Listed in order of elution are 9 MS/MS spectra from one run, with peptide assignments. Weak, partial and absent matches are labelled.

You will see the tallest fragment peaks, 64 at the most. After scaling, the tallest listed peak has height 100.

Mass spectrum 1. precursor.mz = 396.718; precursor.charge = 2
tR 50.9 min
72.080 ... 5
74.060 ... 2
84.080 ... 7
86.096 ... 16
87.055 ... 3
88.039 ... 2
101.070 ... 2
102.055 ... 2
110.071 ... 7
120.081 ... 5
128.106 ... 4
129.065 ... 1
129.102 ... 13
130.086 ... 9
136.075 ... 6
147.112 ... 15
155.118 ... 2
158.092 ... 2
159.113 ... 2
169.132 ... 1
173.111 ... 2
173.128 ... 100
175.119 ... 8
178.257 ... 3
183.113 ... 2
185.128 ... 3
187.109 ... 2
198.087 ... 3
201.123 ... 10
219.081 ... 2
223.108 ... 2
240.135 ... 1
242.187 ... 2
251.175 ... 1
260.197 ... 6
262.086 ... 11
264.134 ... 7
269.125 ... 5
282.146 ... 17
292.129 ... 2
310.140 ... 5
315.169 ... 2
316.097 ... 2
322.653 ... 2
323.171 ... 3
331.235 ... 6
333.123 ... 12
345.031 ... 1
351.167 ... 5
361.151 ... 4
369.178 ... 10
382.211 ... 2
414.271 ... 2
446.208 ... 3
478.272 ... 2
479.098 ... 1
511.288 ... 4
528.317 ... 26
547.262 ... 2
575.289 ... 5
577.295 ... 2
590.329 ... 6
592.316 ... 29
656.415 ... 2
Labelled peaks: imm. K-NH3 = 84.080; imm. L/I = 86.096; imm. N = 87.055; y1-H2O = 129.102; y1-NH3 = 130.086; y1 = 147.112; a2 = 173.128; b2-H2O = 183.113; internal AL = 185.128; b2 = 201.123; internal M(+15.99)A = 219.081; y2-H2O = 242.187; y2 = 260.197; internal NM(+15.99) = 262.086; b3 = 315.169; y3 = 331.235; internal NM(+15.99)A = 333.123; y4-CH4SO = 414.271; internal INM(+15.99)A = 446.208; y4 = 478.272; y5-CH4SO = 528.317; y5-NH3 = 575.289; y5 = 592.316
Candidate: SINM(+15.99)ALK (secure)
Calculated mass: 791.4211 Da
Bonds covered: 5 of 6

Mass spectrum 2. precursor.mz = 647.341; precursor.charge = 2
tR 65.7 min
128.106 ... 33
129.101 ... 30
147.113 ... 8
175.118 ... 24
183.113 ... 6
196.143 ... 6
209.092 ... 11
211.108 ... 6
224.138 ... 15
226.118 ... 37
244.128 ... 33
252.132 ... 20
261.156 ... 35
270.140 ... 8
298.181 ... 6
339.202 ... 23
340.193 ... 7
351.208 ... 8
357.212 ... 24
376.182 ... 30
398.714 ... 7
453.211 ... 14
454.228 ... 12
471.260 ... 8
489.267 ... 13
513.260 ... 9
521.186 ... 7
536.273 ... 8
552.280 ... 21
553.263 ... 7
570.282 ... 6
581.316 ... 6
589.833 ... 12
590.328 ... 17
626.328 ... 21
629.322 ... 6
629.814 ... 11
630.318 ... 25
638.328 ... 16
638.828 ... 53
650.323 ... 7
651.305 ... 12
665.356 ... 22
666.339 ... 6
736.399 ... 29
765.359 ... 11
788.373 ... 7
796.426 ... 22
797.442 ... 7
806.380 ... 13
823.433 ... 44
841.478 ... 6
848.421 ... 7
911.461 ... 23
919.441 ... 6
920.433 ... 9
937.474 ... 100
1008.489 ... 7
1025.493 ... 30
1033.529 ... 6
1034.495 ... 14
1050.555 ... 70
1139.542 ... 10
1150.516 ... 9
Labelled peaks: y1 = 175.118; b2-H2O = 226.118; b2 = 244.128; b3-H2O = 339.202; b3-NH3 = 340.193; b3 = 357.212; y3 = 453.211; b4-NH3 = 454.228; b4 = 471.260; y4 = 552.280; y10-NH3^2 = 581.316; y10^2 = 589.833; b6 = 629.322; parent-H2O^2 = 638.328; parent-NH3^2 = 638.828; y5 = 665.356; y6 = 736.399; y7 = 823.433; b8 = 841.478; y8-NH3 = 920.433; y8 = 937.474; y9-NH3 = 1033.529; y9 = 1050.555
Candidate: DKLNSAIVYDR (secure)
Calculated mass: 1292.6725 Da
Bonds covered: 9 of 10

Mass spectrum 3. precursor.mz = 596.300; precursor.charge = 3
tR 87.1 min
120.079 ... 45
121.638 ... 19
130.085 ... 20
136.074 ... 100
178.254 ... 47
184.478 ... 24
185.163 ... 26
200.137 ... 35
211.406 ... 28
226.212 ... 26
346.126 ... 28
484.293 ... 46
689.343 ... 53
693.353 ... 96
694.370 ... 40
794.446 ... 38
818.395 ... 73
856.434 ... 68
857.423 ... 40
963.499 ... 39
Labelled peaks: y1-NH3 = 130.085; imm. Y = 136.074; y6 = 689.343; b6 = 693.353; y7 = 818.395; b7 = 856.434
Candidate: HLIAEEYLEAENLDK (probable)
Calculated mass: 1785.8785 Da
Bonds covered: 4 of 14

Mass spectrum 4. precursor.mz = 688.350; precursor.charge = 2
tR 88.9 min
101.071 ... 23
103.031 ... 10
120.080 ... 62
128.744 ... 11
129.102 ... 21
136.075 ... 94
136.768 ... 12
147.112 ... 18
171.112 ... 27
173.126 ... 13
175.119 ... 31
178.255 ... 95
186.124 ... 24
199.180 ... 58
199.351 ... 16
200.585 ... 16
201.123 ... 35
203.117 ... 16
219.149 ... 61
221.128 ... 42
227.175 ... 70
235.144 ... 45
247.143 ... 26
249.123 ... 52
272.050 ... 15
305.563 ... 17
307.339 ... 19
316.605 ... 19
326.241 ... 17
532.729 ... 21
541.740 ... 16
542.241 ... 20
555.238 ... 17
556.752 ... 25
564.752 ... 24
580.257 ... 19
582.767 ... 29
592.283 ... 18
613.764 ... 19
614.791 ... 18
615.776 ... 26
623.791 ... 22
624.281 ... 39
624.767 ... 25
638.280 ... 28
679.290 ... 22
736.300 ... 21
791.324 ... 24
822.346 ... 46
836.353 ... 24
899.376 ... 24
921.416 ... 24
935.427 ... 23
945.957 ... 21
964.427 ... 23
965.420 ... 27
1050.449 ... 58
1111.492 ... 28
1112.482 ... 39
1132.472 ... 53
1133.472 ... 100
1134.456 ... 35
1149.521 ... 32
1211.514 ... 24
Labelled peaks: y1-H2O = 129.102; y1 = 147.112; a2 = 199.180; b2 = 227.175; b3 = 326.241; y6 = 822.346; y7 = 921.416; y8 = 1050.449; y9 = 1149.521
Candidate: LLVEVC[+71.0371]GEEWK (probable)

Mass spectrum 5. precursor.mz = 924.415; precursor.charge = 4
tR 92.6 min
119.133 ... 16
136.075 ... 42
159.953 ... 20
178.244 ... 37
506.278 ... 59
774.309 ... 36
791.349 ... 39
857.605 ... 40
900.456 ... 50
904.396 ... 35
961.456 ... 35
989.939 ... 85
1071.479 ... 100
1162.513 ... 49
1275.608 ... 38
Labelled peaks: imm. Y = 136.075; y4 = 506.278; y7 = 900.456; b8 = 904.396; y15^2 = 961.456; y16^2 = 989.939; y17^2 = 1071.479; y9 = 1162.513; y10 = 1275.608
Candidate: LSENEAM[+15.9949]IYTNDGVYGNMNC[+71.0371]ILFDHQEPHPR (uncertain)

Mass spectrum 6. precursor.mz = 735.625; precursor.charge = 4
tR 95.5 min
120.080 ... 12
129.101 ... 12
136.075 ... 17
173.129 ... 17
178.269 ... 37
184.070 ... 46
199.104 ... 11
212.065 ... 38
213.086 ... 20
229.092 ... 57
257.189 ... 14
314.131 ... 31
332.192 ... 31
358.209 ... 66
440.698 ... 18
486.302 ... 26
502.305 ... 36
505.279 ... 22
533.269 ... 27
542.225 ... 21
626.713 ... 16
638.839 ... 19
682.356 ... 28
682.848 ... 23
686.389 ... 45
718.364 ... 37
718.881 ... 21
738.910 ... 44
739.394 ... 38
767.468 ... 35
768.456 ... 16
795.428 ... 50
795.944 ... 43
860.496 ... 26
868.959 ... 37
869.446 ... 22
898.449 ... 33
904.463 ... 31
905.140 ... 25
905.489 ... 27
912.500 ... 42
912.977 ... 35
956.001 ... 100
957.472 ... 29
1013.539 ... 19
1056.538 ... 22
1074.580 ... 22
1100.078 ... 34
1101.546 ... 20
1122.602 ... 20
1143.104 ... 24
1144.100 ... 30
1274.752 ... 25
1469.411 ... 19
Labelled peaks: imm. F = 120.080; y1-H2O = 129.101; b2-NH3 = 212.065; b2 = 229.092; y3 = 358.209; y4 = 486.302; b5 = 542.225; y11^2 = 638.839; y12^2 = 682.356; y7 = 767.468; y14^2 = 795.428; y15^2 = 868.959; y25^3 = 904.463; y16^2 = 912.500; y17^2 = 956.001; y21^2 = 1143.104
Candidate: NNPDTLSSSLSSFILSNHEEPAIKPNK (probable)
Calculated mass: 2938.4672 Da
Bonds covered: 12 of 26

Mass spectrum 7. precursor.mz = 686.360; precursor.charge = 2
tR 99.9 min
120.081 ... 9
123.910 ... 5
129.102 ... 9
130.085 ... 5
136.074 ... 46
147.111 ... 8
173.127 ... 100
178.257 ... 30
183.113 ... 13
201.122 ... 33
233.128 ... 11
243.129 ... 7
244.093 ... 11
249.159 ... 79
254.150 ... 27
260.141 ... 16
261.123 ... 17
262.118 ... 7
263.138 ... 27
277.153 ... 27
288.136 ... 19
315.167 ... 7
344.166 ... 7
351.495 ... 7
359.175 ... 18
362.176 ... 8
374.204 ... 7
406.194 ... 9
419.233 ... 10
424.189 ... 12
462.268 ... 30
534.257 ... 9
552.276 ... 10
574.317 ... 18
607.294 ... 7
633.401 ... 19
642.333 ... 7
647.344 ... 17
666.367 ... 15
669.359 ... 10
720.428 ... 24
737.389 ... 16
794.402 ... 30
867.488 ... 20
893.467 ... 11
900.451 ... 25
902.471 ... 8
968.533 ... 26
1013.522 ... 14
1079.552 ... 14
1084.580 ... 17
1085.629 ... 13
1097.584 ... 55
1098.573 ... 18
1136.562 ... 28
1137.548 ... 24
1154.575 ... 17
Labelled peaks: imm. F = 120.081; y1-H2O = 129.102; y1-NH3 = 130.085; imm. Y = 136.074; y1 = 147.111; a2 = 260.141; y2-NH3 = 277.153; b2 = 288.136; b3 = 359.175; y4 = 462.268; y6 = 666.367; y7 = 737.389; y8 = 900.451; y9 = 1013.522; y10 = 1084.580
Candidate: IC[+71.0371]AIYAGFPAFK (probable)

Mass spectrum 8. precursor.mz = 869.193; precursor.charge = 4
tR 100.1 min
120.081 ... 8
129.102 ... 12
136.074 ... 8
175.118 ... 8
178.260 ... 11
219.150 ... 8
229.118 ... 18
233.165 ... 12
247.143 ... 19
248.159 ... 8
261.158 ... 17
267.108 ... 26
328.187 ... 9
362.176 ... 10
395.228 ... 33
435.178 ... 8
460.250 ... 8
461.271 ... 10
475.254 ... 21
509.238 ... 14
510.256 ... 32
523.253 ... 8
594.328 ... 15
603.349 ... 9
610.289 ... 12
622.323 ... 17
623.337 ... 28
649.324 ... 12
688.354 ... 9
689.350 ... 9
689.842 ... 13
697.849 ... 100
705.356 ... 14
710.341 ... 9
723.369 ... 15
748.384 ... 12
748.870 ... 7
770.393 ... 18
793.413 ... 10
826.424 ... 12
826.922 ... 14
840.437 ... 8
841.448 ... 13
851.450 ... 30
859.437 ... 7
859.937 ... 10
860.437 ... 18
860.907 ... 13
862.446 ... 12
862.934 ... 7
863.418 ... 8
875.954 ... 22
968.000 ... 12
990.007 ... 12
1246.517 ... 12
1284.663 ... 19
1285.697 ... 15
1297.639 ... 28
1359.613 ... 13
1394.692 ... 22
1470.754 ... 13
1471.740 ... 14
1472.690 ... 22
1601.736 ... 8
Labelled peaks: imm. F = 120.081; y1-H2O = 129.102; imm. Y = 136.074; a2 = 233.165; b2 = 261.158; internal VID = 328.187; y4 = 461.271; b5 = 603.349; b10-NH3^2 = 622.323; y12^2 = 649.324; b11^2 = 688.354; y13^2 = 697.849; y14^2 = 748.384; b13^2 = 826.424; b13^2+i = 826.922; b22^3 = 840.437; b14^2 = 875.954; b16^2 = 990.007; y12 = 1297.639; y13 = 1394.692
Candidate: FLKDVDWDKLDYLVIDTPPGTSDEHISINK (probable)
Calculated mass: 3472.7402 Da
Bonds covered: 10 of 29

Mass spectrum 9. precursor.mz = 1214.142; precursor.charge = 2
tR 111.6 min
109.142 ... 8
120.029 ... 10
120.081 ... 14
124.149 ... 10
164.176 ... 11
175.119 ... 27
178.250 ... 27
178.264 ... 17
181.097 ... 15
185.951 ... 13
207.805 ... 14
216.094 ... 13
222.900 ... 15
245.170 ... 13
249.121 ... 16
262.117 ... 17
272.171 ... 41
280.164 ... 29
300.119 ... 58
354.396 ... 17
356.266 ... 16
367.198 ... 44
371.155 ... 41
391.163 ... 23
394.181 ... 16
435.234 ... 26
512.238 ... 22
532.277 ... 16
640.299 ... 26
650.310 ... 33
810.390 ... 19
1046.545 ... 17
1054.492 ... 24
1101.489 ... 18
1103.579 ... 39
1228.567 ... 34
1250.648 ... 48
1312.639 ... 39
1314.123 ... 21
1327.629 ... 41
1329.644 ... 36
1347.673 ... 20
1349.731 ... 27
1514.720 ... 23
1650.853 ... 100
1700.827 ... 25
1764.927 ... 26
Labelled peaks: imm. F = 120.081; y1 = 175.119; b2 = 249.121; b5-H2O = 532.277; y9 = 1046.545; y10 = 1103.579; y11 = 1250.648; y12 = 1349.731; y15 = 1650.853; y16 = 1764.927
Candidate: FTLSTINPGFVFGPQLFADSLR (probable)
Calculated mass: 2426.2634 Da
Bonds covered: 8 of 21

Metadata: Sample details: organism: Saccharomyces cerevisiae. Digestion protease: trypsin. The peptide ions were fragmented by HCD.